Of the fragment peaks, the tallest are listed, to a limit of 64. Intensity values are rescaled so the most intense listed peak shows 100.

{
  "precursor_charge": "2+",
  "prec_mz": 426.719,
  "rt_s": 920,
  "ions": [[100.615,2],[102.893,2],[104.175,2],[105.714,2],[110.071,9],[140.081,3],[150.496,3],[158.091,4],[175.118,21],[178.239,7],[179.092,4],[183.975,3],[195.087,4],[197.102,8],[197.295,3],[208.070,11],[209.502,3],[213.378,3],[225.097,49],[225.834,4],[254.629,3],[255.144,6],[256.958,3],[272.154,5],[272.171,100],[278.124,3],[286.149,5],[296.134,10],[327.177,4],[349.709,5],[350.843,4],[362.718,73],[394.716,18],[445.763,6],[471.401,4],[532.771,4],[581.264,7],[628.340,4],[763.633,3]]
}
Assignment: SHAGLDPR
Assignment confidence: strong, 95%
Mods: none
Explained intensity: 54%
Organism: Felis catus
Neutral mass: 851.423 Da
Labelled peaks:
ion	m/z
y(2)	272.171
b(2)	225.097
y(1)	175.118
b(3)	296.134
imm(H)	110.071
a(2)	197.102
b(6)	581.264
y(2)-NH3	255.144
y(6)	628.340
y(1)-NH3	158.091
b(3)-H2O	278.124

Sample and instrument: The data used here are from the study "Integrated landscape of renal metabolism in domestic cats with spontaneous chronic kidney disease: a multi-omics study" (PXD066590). Biological source: Felis catus. Sample conditions: material: kidney cortex. The proteins were cleaved with trypsin. The measurements were made on Orbitrap Fusion Lumos.